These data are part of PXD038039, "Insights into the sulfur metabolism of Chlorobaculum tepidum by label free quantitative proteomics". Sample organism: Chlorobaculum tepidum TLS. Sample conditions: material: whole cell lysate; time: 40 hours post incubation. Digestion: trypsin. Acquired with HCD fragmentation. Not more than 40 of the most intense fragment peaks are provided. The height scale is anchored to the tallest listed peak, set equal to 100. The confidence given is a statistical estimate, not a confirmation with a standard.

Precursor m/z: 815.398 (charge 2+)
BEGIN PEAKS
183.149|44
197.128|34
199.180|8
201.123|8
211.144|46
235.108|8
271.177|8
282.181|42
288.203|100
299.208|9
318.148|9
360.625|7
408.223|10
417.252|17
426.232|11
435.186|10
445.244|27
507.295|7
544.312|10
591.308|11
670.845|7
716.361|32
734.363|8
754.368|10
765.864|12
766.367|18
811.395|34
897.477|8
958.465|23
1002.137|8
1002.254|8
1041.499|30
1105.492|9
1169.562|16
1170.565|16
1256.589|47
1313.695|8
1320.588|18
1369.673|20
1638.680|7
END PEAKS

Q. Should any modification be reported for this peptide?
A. Affirmative: oxidation on M6.

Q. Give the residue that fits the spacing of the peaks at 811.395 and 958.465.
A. The peaks are 147.070 apart, matching phenylalanine (F) with residue mass 147.068.

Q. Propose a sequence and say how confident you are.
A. VPLSQM(+15.99)FGYSTDLR
Confidence in the match: very strong, 99%
Not ruled out: none

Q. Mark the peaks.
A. 197.128 -> b2, 271.177 -> y2-NH3, 288.203 -> y2, 426.232 -> internal PLSQ, 507.295 -> b5-H2O, 591.308 -> y5, 754.368 -> y6, 765.864 -> y13²⁺, 766.367 -> y13²⁺+i, 811.395 -> y7, 958.465 -> y8, 1041.499 -> y9-CH4SO, 1105.492 -> y9, 1169.562 -> y10-CH4SO, 1170.565 -> y10-CH4SO+i, 1256.589 -> y11-CH4SO, 1320.588 -> y11, 1369.673 -> y12-CH4SO

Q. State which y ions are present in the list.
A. y2, y5, y6, y7, y8, y9, y11 and y13.